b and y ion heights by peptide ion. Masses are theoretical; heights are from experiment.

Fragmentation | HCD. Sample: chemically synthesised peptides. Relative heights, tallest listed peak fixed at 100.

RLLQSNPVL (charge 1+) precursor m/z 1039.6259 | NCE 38
328.223,83 y_3
383.277,42 b_3
598.367,50 b_5
712.410,100 b_6
908.531,49 b_8

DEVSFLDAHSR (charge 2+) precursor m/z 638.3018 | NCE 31
175.119,34 y_1
245.077,100 b_2
262.151,8 y_2
344.145,16 b_3
399.210,7 y_3
423.217,8 y_7++
431.177,9 b_4
466.733,19 y_8++
470.247,24 y_4
516.267,18 y_9++
585.274,36 y_5
698.358,49 y_6
845.426,37 y_7
932.458,84 y_8
1031.527,19 y_9

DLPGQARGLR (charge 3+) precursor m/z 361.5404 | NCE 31
175.119,10 y_1
229.118,3 b_2
251.166,1 y_4++
286.685,2 y_5++
288.203,1 y_2
345.224,4 y_3
350.714,3 y_6++
379.225,50 y_7++
427.751,100 y_8++
484.293,2 y_9++
572.363,1 y_5
700.421,1 y_6
757.443,1 y_7

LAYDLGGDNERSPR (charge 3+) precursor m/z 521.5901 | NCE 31
175.119,5 y_1
185.128,17 b_2
258.156,1 y_4++
272.172,1 y_2
348.192,2 b_3
359.204,1 y_3
379.699,9 y_6++
463.219,4 b_4
465.723,3 y_8++
494.234,39 y_9++
515.305,1 y_4
550.776,57 y_10++
576.303,1 b_5
608.289,52 y_11++
633.324,1 b_6
689.821,100 y_12++
694.826,2 b_13++
725.339,44 y_13++
758.390,1 y_6

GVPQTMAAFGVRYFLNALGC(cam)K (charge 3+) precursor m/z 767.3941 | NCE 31
147.113,5 y_1
157.097,6 b_2
307.143,6 y_2
364.165,13 y_3
382.208,1 b_4
477.249,5 y_4
548.286,3 y_5
621.327,2 y_10++
662.329,4 y_6
670.861,1 y_11++
699.372,7 y_12++
772.906,9 y_13++
775.413,3 y_7
808.424,16 y_14++
843.943,24 y_15++
909.463,28 y_16++
922.482,2 y_8
959.987,100 y_17++
1024.016,22 y_18++
1072.543,28 y_19++

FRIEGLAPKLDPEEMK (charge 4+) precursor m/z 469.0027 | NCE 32
147.113,26 y_1
273.655,5 b_4++
278.153,33 y_2
302.166,3 b_5++
304.177,28 b_2
317.149,13 y_5++
358.708,1 b_6++
362.855,2 y_9+++
407.196,13 y_3
417.261,13 b_3
486.250,2 y_13+++
495.252,18 y_8++
536.238,8 y_4
543.779,70 y_9++
546.303,20 b_4
563.343,3 b_10++
575.978,2 y_15+++
579.297,29 y_10++
603.325,100 b_5
620.856,23 b_11++
633.291,82 y_5
664.350,6 y_12++
669.382,4 b_12++
716.409,60 b_6
728.871,2 y_13++
733.904,2 b_13++
748.318,16 y_6
787.446,18 b_7
861.402,35 y_7
989.497,12 y_8
1086.550,4 y_9